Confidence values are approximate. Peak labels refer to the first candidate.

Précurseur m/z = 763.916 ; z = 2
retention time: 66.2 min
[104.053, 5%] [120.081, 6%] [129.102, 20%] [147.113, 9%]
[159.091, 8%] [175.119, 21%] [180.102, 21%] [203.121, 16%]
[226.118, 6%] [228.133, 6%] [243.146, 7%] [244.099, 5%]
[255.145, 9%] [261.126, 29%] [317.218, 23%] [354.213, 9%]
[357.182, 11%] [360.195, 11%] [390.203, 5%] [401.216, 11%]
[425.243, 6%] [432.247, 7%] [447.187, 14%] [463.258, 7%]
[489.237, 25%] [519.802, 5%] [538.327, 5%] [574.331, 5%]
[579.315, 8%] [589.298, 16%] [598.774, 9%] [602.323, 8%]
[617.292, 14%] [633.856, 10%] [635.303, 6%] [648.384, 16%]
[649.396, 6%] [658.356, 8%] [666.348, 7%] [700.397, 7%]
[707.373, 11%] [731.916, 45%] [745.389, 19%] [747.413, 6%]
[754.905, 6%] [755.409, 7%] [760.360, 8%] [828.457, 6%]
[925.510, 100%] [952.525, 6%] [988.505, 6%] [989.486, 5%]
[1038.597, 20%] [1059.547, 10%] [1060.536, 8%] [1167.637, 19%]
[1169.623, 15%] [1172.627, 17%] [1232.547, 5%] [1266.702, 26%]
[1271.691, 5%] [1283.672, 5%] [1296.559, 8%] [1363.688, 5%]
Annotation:
104.053: imm(M)
175.119: y1
261.126: b2
360.195: b3
401.216: y3
425.243: b4-CH4SO
463.258: y8²⁺
489.237: b4
519.802: y9²⁺
538.327: b5-CH4SO
574.331: a5
602.323: b5
633.856: y11²⁺
658.356: y5
707.373: y12²⁺
731.916: precursor-CH4SO²⁺
754.905: precursor-H2O²⁺
755.409: precursor-NH3²⁺
828.457: y7
925.510: y8
1038.597: y9
1167.637: y10
1266.702: y11
Peptide call: IM[Oxidation]VELPGIKEPER
Probability: 99%
Intensity explained: 50% | Precursor neutral mass: 1525.817 Da | Residues whose order the peaks leave open: G7-I8, K9-E10, P11-E12

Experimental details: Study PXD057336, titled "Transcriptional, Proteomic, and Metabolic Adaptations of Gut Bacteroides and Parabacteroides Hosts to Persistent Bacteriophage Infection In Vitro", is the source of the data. Digested with trypsin. Acquired on Orbitrap Exploris 480 with HCD.